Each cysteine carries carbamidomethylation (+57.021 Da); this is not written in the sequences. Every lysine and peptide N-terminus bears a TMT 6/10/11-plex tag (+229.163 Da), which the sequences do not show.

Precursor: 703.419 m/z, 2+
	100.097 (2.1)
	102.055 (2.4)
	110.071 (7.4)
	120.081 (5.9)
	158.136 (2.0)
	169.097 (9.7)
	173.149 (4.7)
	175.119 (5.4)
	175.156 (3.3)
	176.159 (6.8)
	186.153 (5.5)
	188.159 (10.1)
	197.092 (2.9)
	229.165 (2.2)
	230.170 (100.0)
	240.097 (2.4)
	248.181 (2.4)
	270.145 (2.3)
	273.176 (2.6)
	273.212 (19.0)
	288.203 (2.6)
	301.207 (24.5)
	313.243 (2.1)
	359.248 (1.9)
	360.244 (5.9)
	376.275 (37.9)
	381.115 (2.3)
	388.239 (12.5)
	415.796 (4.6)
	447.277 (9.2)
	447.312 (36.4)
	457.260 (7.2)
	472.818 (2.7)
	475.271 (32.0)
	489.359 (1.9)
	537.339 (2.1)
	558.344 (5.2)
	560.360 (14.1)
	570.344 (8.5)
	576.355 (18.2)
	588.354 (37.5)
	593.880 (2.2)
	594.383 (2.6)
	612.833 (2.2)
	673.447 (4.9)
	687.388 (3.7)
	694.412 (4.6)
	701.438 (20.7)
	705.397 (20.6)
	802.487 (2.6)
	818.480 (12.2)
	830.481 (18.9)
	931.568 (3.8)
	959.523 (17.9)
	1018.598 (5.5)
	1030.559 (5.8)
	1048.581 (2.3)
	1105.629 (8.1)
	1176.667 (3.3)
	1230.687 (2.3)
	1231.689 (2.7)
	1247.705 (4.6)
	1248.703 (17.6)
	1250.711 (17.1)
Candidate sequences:
1. ASSLIEEAK (0.99)
Molecular formula: C56[13C]8H110N12[15N]2O20; Monoisotopic mass: 1404.8230 Da; Explained intensity: 77%; Backbone bonds with an ion: 8 of 8; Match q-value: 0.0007; Protein match: Talin-1 (Tln1, P26039); Location: 1162-1170; Protein's organism: Mus musculus; Observed mass: 1404.823 Da; Order not fixed by the main ion series: none
Peak labels:
- y(1), 376.275
- y(2), 447.312
- y(3), 576.355
- y(4), 705.397
- y(5), 818.480
- y(6), 931.568
- y(7), 1018.598
- y(8), 1105.629
- b(1), 301.207
- b(2), 388.239
- b(3), 475.271
- b(4), 588.354
- b(5), 701.438
- b(6), 830.481
- b(7), 959.523
- b(8), 1030.559
- y(1)-17, 359.248
- y(3)-18, 558.344
- y(4)-18, 687.388
- b(3)-18, 457.260
- b(4)-18, 570.344
- a(1), 273.212
- a(2), 360.244
- a(3), 447.277
- a(4), 560.360
- a(5), 673.447
- a(6), 802.487
- p-18^2+, 694.412
- imm. E, 102.055
- intact tag, 230.170

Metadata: Species of origin: Mus musculus. Sample conditions: strain: C57BL/6 background; material: tibialis anterior muscle; health: mixed: healthy and Duchenne muscular dystrophy models; multiplexed genotypes: wild type, mdx, mdx52 (3 mice each); fraction: IEF fraction 56. Proteins were subjected to digestion with trypsin. The peptide ions were fragmented by HCD; the mass spectrometer was Q Exactive.